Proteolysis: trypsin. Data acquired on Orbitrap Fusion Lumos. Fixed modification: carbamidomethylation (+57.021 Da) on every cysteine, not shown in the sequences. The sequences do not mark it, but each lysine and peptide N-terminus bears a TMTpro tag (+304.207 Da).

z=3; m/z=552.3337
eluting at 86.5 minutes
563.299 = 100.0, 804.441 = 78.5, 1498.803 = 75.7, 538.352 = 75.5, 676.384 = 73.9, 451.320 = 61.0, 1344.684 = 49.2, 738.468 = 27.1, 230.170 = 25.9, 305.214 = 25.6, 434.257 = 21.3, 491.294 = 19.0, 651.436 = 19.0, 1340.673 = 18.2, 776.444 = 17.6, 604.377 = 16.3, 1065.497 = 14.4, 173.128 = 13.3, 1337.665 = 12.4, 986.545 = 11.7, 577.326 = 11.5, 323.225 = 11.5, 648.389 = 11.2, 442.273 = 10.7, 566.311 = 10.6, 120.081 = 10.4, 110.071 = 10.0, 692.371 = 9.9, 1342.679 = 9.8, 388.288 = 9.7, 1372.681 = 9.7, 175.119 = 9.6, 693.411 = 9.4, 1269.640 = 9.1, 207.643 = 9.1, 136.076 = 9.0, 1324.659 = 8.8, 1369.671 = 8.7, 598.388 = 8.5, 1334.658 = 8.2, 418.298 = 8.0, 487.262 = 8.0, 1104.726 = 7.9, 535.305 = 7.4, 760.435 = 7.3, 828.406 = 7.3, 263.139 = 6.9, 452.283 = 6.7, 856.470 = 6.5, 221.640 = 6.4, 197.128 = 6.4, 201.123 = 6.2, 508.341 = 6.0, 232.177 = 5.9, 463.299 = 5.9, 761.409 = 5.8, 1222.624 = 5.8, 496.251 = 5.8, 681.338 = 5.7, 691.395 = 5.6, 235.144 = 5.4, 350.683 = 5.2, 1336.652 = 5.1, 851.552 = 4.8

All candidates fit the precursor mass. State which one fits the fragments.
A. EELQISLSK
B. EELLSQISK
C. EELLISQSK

A, that is, EELQISLSK.

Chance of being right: 0.99
Interpreted peaks:
internal-IS-CO	173.13
internal-IS	201.12
intact tag	305.21
b1+	434.26
y1+	451.32
a2+	535.31
y2+	538.35
b2+	563.30
a3+	648.39
y3+	651.44
b3+	676.38
y4+	738.47
a4+	776.44
b4+	804.44
y5+	851.55
b6-H2O+	986.55